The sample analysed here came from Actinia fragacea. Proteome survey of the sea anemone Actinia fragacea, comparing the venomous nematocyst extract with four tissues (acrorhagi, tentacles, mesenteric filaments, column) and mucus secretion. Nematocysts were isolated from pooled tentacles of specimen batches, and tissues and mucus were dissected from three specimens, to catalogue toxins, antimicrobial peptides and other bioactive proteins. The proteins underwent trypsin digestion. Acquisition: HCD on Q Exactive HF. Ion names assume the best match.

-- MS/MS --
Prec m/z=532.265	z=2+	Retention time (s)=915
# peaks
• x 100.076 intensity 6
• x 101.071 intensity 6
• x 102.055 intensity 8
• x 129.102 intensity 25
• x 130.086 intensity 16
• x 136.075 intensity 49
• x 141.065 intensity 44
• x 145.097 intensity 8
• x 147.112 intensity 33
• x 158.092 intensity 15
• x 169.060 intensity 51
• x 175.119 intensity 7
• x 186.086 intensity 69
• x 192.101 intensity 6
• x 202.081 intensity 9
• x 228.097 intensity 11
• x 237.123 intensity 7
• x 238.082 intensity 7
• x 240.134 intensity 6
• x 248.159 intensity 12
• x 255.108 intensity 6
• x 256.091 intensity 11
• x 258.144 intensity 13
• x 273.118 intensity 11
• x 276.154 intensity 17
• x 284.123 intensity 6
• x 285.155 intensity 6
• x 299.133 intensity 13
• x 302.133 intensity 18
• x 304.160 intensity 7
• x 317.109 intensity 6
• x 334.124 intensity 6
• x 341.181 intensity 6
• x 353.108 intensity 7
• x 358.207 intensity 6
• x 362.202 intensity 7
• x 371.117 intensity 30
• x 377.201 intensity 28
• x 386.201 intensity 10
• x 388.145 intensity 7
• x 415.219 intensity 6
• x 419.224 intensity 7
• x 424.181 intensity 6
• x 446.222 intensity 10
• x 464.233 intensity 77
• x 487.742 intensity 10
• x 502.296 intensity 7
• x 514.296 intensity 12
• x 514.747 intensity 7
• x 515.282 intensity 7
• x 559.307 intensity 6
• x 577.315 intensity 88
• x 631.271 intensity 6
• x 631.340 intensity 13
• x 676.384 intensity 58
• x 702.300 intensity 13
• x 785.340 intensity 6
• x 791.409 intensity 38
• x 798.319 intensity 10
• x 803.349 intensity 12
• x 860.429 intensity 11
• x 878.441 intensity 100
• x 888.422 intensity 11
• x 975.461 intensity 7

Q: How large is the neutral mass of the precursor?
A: From (m/z − 1.00728) × 2 we get 1062.515 Da.

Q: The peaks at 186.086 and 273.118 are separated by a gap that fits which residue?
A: The gap comes to 87.032. The residue that fits is serine (S), residue mass 87.032.

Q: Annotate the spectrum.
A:
y1+ +K	147.112
y2+ +E	276.154
y3+ +T	377.201
y4+ +S	464.233
y5+ +L	577.315
y6+ +V	676.384
y7+ +D	791.409
y8+ +S	878.441
b2+ +AN	186.086
b3+ +S	273.118
b4+ +D	388.145
y1-H2O+	129.102
y1-NH3+	130.086
y2-H2O+	258.144
y4-H2O+	446.222
y5-H2O+	559.307
y8-H2O+	860.429
y9-NH3+	975.461
y9-H2O++	487.742
b2-NH3+	169.060
b3-H2O+	255.108
b3-NH3+	256.091
b4-NH3+	371.117
a2+	158.092
internal NS	202.081
internal NSD	317.109
internal SDVL	415.219
imm E	102.055

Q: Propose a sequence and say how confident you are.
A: ANSDVLSTEK
Match probability: 99%
Likely co-fragmented peptide: ATEREDTYENQIK, 3+, precursor 532.92. Ions: b3+ 302.133, y4+ 502.296, y5+ 631.340, b6+ 702.300, b7+ 803.349